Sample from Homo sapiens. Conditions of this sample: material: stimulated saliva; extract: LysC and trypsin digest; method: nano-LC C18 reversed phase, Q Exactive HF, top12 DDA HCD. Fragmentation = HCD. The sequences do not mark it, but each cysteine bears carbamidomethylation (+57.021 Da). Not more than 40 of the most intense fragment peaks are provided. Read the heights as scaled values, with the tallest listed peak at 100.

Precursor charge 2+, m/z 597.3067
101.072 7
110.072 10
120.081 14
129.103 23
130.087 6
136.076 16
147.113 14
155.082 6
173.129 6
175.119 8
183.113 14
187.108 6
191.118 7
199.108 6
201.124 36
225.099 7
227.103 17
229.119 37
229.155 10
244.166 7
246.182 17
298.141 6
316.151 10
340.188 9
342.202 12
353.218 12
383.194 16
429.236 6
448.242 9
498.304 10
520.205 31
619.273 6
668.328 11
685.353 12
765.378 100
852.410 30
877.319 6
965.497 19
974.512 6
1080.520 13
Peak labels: 765.378 [y7] | 229.119 [b2] | 201.124 [a2] | 520.205 [internal PGYSD] | 852.410 [y8] | 129.103 [y1-H2O] | 965.497 [y9] | 246.182 [y2] | 383.194 [y7^2+] | 136.076 [immonium Y] | 147.113 [y1] | 1080.520 [y10] | 342.202 [b3] | 668.328 [y6] | 229.155 [y2-NH3] | 316.151 [internal DLS] | 448.242 [y4] | 429.236 [b4] | 130.087 [y1-NH3] | 619.273 [internal PGYSDV] | 298.141 [internal DLS-H2O] | 155.082 [internal PG]
Sequence: LDLSPGYSDVK
Confidence: 99%
Other candidates: none found
Theoretical neutral mass: 1192.5976 Da | Intensity explained: 72% | Bonds covered: 8 of 10 | Measured neutral mass: 1192.599 Da | Residues whose order the peaks leave open: G6-Y7, S8-D9